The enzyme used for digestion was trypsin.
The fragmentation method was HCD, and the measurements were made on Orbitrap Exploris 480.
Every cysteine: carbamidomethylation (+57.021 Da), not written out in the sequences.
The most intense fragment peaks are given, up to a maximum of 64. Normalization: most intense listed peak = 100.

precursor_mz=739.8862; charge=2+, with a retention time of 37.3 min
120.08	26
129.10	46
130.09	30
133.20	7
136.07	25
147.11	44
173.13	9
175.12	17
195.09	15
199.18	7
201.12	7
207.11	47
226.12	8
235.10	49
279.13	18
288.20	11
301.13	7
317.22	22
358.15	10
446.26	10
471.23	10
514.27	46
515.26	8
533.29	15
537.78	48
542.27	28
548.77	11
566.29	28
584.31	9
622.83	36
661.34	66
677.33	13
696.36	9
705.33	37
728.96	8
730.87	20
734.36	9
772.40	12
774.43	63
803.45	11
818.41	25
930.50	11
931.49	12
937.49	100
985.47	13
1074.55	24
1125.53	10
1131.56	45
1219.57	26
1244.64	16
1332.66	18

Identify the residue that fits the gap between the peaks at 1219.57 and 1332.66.
The peaks are 113.09 apart, matching leucine or isoleucine (L/I) with residue mass 113.08.

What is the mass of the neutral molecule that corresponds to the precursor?
By the relation M = (m/z − 1.00728) × 2, M is 1477.758 Da.

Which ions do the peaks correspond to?
147.11 y1+ | 317.22 y3+ | 446.26 y4+ | 533.29 y5+ | 661.34 y7+ | 774.43 y8+ | 937.49 y9+ | 1074.55 y10+ | 537.78 y10++ | 1131.56 y11+ | 566.29 y11++ | 1244.64 y12+ | 622.83 y12++ | 696.36 y13++ | 235.10 b2+ | 542.27 b5+ | 705.33 b6+ | 818.41 b7+ | 1219.57 b12+ | 1332.66 b13+ | 129.10 y1-H2O+ | 130.09 y1-NH3+ | 207.11 a2+ | 514.27 a5+ | 677.33 a6+ | 730.87 p-H2O++ | 195.09 internal GH | 301.13 internal HY | 471.23 internal LGHY | 120.08 imm(F) | 136.07 imm(Y)

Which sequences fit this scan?
SFLGHYIGASEGLK
Estimated probability: 99%

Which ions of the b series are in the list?
b2, b5, b6, b7, b12 and b13.